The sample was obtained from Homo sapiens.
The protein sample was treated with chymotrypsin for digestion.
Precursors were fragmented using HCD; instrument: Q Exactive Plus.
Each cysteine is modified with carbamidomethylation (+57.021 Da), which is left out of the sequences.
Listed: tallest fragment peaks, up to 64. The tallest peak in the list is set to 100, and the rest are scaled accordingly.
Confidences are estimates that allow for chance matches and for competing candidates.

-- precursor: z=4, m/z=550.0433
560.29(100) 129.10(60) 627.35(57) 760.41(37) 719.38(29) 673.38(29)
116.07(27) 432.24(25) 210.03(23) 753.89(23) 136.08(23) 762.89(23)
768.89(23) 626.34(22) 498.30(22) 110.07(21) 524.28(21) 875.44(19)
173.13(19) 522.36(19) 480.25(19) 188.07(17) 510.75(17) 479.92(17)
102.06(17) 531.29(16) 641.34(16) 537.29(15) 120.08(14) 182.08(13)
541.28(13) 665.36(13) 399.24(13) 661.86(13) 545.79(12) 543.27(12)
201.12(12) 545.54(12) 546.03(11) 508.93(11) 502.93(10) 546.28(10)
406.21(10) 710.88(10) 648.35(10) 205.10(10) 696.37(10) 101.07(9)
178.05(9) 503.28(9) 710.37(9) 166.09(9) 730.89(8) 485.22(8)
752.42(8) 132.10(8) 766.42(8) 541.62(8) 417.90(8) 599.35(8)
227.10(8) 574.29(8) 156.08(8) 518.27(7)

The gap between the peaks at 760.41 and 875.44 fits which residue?
Difference 115.03, in line with aspartate (D) (residue mass 115.03).

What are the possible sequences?
* RELVEPRKQDADSLQRAW (99%)

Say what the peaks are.
| m/z | ion |
|---|---|
| 101.07 | imm. Q |
| 102.06 | imm. E |
| 173.13 | internal SL-CO |
| 201.12 | internal SL |
| 205.10 | y1+ |
| 227.10 | internal EP |
| 399.24 | b3+ |
| 417.90 | b10+++ |
| 432.24 | y3+ |
| 479.92 | b12+++ |
| 480.25 | b12+++ isotope |
| 498.30 | b4+ |
| 508.93 | b13+++ |
| 524.28 | y13+++ |
| 543.27 | y4-NH3+ |
| 545.54 | precursor-H2O++++ |
| 545.79 | precursor-NH3++++ |
| 546.03 | precursor-NH3++++ isotope |
| 546.28 | precursor-NH3++++ 2nd isotope |
| 560.29 | y4+ |
| 599.35 | a5+ |
| 626.34 | b10++ |
| 627.35 | b5+ |
| 641.34 | b16+++ |
| 661.86 | b11++ |
| 673.38 | y5+ |
| 710.37 | b12-H2O++ |
| 719.38 | b12++ |
| 753.89 | b13-H2O++ |
| 760.41 | y6+ |
| 762.89 | b13++ |
| 875.44 | y7+ |

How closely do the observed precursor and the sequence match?
theoretical_mz=550.0423; error=+1.9 ppm.